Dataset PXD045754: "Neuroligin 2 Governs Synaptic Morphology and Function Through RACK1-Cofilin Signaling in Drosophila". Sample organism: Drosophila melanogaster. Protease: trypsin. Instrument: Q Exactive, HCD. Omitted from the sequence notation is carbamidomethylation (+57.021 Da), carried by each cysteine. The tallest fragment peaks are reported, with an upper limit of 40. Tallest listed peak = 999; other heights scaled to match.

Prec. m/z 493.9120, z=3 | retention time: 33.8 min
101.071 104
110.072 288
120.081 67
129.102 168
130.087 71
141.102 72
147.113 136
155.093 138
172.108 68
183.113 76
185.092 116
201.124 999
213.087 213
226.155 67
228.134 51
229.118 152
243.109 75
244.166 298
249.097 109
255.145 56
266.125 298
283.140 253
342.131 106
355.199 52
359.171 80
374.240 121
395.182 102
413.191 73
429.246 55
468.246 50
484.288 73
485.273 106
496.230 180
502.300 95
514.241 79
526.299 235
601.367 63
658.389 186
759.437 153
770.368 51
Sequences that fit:
1. HQFTVPDEPGQPK: near certain
Mods: none | Formula: C66H98N18O21 | Precursor error: -0.8 ppm | Intensity explained: 49% | Cleavages seen: 8 of 12 | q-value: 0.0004 | Protein match: Bent, isoform F (bt, D1YSG0) | Residues: 7045-7057 | Measured neutral mass: 1478.714 Da
Fragment assignments: 101.071 -> Imm-Q, 110.072 -> Imm-H, 120.081 -> Imm-F, 129.102 -> y1-18, 130.087 -> y1-17, 147.113 -> y1, 226.155 -> y2-18, 244.166 -> y2, 249.097 -> b2-17, 266.125 -> b2, 283.140 -> internal PGQ, 342.131 -> internal PDE, 355.199 -> y3-17, 395.182 -> b3-18, 413.191 -> b3, 429.246 -> y4, 496.230 -> b4-18, 514.241 -> b4, 526.299 -> y5, 770.368 -> y7